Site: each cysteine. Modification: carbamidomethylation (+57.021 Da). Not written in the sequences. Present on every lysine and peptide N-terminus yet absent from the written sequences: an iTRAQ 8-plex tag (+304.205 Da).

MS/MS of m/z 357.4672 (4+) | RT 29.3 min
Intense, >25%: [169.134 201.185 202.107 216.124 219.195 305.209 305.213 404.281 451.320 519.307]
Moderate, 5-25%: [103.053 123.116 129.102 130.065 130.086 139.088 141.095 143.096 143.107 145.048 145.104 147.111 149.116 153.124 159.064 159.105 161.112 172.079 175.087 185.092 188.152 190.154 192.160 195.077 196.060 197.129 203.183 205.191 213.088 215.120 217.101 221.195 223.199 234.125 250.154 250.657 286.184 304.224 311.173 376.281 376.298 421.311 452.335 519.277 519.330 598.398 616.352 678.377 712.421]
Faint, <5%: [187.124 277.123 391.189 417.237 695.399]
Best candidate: VDPVNFK
Estimated probability: 99%
Modifications: only the fixed ones
Formula: C52[13C]14H107N15[15N]2O17
Calculated mass: 1425.8441 Da
Mass error: -3.1 ppm
Matched intensity: 27%
Bond coverage: 6 of 6
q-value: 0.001
Precursor neutral mass: 1425.840 Da
Order not fixed by the main ion series: none
Ions assigned: 305.21 whole tag | 311.17 internal PVN | 376.28 a1 | 404.28 b1 | 451.32 y1 | 519.31 b2 | 598.40 y2 | 616.35 b3 | 695.40 y3-NH3 | 712.42 y3

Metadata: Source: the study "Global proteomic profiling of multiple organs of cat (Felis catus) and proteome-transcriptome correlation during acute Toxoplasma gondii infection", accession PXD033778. Derived from Felis catus. Recorded for this sample: time: 7 days post-infection. Digestion enzyme: trypsin. Data were collected on TripleTOF 5600.